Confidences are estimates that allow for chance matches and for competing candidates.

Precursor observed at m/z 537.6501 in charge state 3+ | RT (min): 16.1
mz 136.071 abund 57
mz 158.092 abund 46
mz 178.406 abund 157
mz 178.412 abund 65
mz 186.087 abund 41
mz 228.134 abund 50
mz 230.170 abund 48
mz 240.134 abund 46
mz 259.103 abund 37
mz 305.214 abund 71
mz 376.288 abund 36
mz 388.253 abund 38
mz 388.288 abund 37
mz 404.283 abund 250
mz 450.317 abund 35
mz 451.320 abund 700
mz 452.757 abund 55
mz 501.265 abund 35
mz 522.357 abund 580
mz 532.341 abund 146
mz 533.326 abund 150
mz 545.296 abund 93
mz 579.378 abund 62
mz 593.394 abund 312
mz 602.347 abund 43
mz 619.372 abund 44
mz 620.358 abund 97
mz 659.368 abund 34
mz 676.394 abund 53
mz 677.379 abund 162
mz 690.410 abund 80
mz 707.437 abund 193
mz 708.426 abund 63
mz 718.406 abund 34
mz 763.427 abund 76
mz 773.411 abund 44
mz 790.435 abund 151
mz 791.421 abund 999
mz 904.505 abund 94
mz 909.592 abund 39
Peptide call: [+304.2071]-VQ[+0.9840]SGNINAAK[+304.2071] (favoured) or [+304.2071]-VQSGN[+0.9840]INAAK[+304.2071] (outside chance)
Too few site-determining ions to place the modification firmly.
Source protein: T-complex protein 1 subunit gamma (CCT3, P49368)
Organism: Homo sapiens
Annotation for the first candidate: [(158.092, "int NA-CO"), (186.087, "int NA"), (228.134, "int NI"), (259.103, "int SGN"), (305.214, "intact tag"), (376.288, "a1"), (404.283, "b1"), (451.320, "y1"), (522.357, "y2"), (533.326, "b2"), (593.394, "y3"), (602.347, "b3-H2O"), (620.358, "b3"), (659.368, "b4-H2O"), (677.379, "b4"), (690.410, "y4-NH3"), (707.437, "y4"), (763.427, "a5"), (773.411, "b5-H2O"), (791.421, "b5"), (904.505, "b6")]

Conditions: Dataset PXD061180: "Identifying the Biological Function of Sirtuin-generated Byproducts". Organism(s): Homo sapiens. The sample: strain: HCT116; material: cell lysate; extract: soluble fraction after 48-58 °C heat gradient; multiplexed treatments: water control, O-acetyl-ADP-ribose, ADP-ribose, nicotinamide, NAD, AMP (1 mM each). Proteolysis: trypsin. Acquisition details: instrument Orbitrap Fusion Lumos, fragmentation HCD.